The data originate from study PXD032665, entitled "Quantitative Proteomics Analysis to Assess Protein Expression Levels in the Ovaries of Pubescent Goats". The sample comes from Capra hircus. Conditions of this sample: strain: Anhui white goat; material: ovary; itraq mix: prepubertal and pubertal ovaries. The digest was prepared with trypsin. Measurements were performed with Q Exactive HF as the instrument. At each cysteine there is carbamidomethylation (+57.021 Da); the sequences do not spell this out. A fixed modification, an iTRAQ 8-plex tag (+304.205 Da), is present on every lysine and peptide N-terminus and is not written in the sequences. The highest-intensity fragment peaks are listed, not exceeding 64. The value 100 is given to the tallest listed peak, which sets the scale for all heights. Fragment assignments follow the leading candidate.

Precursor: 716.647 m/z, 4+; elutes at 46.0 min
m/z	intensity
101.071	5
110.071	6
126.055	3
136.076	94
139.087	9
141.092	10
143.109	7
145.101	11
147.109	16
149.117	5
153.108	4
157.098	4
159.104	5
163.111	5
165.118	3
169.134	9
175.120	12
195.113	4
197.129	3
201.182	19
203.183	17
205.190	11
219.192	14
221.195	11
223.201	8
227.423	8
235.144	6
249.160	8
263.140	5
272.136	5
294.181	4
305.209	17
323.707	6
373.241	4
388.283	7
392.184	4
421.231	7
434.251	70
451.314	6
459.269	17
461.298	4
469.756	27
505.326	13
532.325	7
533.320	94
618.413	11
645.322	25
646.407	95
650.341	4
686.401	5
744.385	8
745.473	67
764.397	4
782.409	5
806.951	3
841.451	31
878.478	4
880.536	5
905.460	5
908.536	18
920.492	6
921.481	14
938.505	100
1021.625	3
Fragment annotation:
ion	m/z
y1 +R	175.120
y4 +GLN	459.269
y6 +GE	645.322
y8 +PV	841.451
y8++	421.231
y9 +P	938.505
y9++	469.756
y12++ +NQK	806.951
b1 +E	434.251
b2 +V	533.320
b3 +I	646.407
b4 +V	745.473
b5 +Y	908.536
b6 +L	1021.625
y2-NH3	272.136
y9-H2O	920.492
y9-NH3	921.481
a2	505.326
a3	618.413
int(VG)	157.098
int(PV-CO)	169.134
int(PP)	195.113
int(PV)	197.129
int(VY-CO)	235.144
int(VY)	263.140
int(PPV)	294.181
int(YLD)	392.184
immonium Q	101.071
immonium Y	136.076
Plausible peptides: {"EVIVYLDDNQKPPVGEGLNR": 0.99}
PTMs: only the fixed ones
Calculated mass: 2862.5701 Da
Intensity explained: 74%
Bond coverage: 12 of 19
Neutral mass: 2862.559 Da
Order taken from the database: N9-K11, P13-V14, G15-E16, G17-N19